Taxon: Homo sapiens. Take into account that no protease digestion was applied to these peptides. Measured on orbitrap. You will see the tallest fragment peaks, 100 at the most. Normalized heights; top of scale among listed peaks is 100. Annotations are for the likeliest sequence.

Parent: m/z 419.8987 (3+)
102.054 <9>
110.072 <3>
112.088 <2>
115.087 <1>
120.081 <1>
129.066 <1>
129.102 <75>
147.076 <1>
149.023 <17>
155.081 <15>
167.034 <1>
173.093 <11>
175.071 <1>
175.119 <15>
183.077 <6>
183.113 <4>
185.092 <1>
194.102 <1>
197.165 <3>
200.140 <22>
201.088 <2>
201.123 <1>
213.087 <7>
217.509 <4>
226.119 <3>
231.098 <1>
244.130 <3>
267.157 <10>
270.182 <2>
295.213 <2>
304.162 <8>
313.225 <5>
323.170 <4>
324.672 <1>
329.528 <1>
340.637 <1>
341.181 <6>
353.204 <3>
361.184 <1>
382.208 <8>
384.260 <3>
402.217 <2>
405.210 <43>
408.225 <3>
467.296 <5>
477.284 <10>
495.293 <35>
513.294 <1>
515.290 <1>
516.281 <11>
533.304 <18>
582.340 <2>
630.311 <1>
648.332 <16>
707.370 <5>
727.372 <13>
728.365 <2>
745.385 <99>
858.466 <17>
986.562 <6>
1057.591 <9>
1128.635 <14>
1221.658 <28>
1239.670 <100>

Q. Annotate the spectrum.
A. 175.12 (y1 +R); 304.16 (y2 +E); 405.21 (y3 +T); 533.30 (y4 +K); 267.16 (y4²⁺); 648.33 (y5 +D); 324.67 (y5²⁺); 745.39 (y6 +P); 858.47 (y7 +I); 986.56 (y8 +K); 329.53 (y8³⁺); 1057.59 (y9 +A); 353.20 (y9³⁺); 1128.64 (y10 +A); 201.09 (b2 +EA); 194.10 (y3-H2O²⁺); 515.29 (y4-H2O); 516.28 (y4-NH3); 630.31 (y5-H2O); 727.37 (y6-H2O); 728.37 (y6-NH3); 183.08 (b2-H2O); 382.21 (b4-H2O); 495.29 (b5-H2O); 707.37 (b7-H2O); 102.05 (a1); 173.09 (a2); 244.13 (a3); 185.09 (PD-CO internal); 200.14 (AK internal); 213.09 (PD internal); 231.10 (TE internal); 313.23 (AKI internal); 341.18 (PDK internal); 384.26 (AAKI internal); 112.09 (Imm-R-NH3)

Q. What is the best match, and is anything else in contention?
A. EAAKIPDKTER
How sure: 0.99